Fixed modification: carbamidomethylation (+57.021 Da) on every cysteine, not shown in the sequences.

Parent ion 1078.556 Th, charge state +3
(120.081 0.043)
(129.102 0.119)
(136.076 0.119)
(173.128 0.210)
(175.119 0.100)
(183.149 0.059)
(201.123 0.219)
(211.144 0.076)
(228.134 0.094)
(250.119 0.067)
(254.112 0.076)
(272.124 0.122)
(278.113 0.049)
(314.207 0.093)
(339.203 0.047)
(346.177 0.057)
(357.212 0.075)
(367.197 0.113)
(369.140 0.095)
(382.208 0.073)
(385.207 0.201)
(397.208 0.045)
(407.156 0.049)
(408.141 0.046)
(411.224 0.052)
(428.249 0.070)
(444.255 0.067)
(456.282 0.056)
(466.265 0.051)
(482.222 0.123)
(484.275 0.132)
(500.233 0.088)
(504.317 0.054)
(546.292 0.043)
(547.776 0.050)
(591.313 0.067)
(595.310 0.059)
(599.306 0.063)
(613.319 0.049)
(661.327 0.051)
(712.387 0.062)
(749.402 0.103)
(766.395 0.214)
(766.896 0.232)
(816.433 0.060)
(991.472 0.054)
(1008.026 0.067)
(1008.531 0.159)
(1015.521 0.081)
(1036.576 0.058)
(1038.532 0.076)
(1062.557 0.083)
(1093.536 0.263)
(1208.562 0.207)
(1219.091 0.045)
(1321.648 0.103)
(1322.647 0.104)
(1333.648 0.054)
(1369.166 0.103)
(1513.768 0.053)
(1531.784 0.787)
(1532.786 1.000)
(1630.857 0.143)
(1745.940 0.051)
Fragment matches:
y15 M+1 1532.786
y15 1531.784
y11 1093.536
y15²⁺ M+1 766.896
b2 201.123
y15²⁺ 766.395
a2 173.128
y12 1208.562
int(DGVL) 385.207
y20²⁺ M+1 1008.531
y16 1630.857
int(PSSIV) 484.275
int(DGV) 272.124
Imm-Y 136.076
y13 M+1 1322.647
y7 749.402
y13 1321.648
y1 175.119
int(LN) 228.134
b3 314.207
int(PL) 211.144
b4 428.249
int(NY-CO) 250.119
y20²⁺ 1008.026
b5 591.313
int(PL-CO) 183.149
b9 991.472
y15-H2O 1513.768
b4-NH3 411.224
y13²⁺ 661.327
int(NYE) 407.156
int(NY) 278.113
int(YED) 408.141
Imm-F 120.081
Proposed sequence: SLLNYEDGVLDPSSIVPLIDGGTEGFKGNAR
Match probability: 0.90
Mods: none
Formula: C142H225N37O49
Matched intensity: 72%
Bonds covered: 13 of 30
Protein: NEDD8-activating enzyme E1 catalytic subunit (UBA3, Q8TBC4)
Protein positions: 181-211
Species: Homo sapiens
Observed mass: 3232.646 Da
Stretches of unproven order: S1-L2, E6-V9, L10-D11, P12-I15, P17-L18, G21-E24, G25-A30

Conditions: Species sampled: Homo sapiens. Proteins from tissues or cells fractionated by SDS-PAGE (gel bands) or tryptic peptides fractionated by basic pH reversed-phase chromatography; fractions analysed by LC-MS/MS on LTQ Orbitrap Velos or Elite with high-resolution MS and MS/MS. Sample details: clinical group: histologically normal; time: adult; material: natural killer cells; extract: basic reversed-phase peptide fractionation; method: basic reversed-phase fractionation, LTQ Orbitrap Elite; fraction: 22. The spectra were recorded with HCD fragmentation.